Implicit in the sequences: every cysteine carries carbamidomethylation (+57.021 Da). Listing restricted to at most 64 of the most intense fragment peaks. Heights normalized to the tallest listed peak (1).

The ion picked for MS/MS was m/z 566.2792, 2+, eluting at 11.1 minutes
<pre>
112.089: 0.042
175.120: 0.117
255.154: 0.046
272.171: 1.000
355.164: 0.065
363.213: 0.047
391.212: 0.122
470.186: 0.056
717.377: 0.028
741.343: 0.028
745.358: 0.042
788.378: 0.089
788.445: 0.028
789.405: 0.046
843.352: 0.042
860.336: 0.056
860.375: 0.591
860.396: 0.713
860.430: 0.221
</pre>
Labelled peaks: 272.17 [y2+] | 860.40 [b7+] | 391.21 [b3+] | 175.12 [y1+] | 355.16 [int(PQE)] | 470.19 [int(PQED)] | 363.21 [a3+] | 745.36 [b6+] | 843.35 [b7-NH3+] | 741.34 [y6+]
Putative peptide: YARPQEDPR
Assignment confidence: 99%
Not ruled out: none
Chemical formula: C48H74N16O16
Precursor error: -2.7 ppm
Bonds covered: 4 of 8
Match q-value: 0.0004
Stretches of unproven order: Y1-R3, P4-E6

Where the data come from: Conditions of this sample: organism: Mycobacterium bovis BCG; medium: Sauton medium; extract: SDS-PAGE gel band, in-gel trypsin digest. Digestion: trypsin. Acquired on TripleTOF 5600.